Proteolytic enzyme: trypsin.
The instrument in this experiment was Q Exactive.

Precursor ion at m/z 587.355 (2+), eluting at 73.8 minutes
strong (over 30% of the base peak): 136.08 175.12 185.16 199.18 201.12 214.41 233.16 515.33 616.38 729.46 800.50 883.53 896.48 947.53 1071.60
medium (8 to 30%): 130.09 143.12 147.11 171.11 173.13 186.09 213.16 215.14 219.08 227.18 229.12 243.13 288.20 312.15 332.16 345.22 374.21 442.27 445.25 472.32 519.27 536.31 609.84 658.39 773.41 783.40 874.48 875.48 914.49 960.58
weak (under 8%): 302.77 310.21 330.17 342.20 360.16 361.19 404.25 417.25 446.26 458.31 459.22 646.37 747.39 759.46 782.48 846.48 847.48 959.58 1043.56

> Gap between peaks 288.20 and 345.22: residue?
Gap: 57.02 | Match: glycine (G) | Residue mass: 57.02

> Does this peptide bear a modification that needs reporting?
Yes, oxidation on M3.

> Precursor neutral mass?
1172.695 Da; that is (m/z − 1.00728) times 2.

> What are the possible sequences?
LLM[Oxidation]ALTGLGIR (99%)

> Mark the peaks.
  175.12 y1
  199.18 a2
  227.18 b2
  288.20 y2
  310.21 b3-CH4SO
  332.16 internal-LM[Oxidation]A
  345.22 y3
  374.21 b3
  417.25 a4
  445.25 b4
  458.31 y4
  515.33 y5
  616.38 y6
  729.46 y7
  782.48 y8-H2O
  800.50 y8
  883.53 y9-CH4SO
  947.53 y9

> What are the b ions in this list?
b2, b3 and b4.